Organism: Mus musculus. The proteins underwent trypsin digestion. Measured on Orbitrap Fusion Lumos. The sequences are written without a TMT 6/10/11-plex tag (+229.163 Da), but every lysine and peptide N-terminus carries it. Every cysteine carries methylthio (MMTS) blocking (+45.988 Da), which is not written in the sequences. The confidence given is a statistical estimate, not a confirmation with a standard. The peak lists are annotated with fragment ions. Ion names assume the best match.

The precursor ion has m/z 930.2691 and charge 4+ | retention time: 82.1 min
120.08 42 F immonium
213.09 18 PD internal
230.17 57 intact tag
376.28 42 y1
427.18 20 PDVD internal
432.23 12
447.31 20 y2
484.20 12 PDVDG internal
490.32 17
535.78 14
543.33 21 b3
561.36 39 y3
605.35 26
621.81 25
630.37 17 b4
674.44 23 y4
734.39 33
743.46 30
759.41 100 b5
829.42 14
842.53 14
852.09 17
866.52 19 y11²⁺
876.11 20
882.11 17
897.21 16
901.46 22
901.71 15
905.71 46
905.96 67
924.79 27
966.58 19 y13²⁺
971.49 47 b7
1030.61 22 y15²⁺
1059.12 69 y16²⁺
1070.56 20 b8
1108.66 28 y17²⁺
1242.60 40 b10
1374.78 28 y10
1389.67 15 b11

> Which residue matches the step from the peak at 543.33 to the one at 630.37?
The gap is 87.04, which matches serine (S), residue mass 87.03.

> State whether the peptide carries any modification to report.
Yes, the peptide bears deamidation on Q5.

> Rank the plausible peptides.
ELASQ[Deamidated]PDVDGFLVGGASLKPEFVDIINAK
ID confidence: very high, 99%

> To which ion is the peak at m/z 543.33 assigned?
For m/z 543.33, the assignment is b3: the first 3 residues (ELA), charge 1+.

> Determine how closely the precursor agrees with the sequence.
With a calculated m/z of 930.2694, the error comes to -0.3 ppm.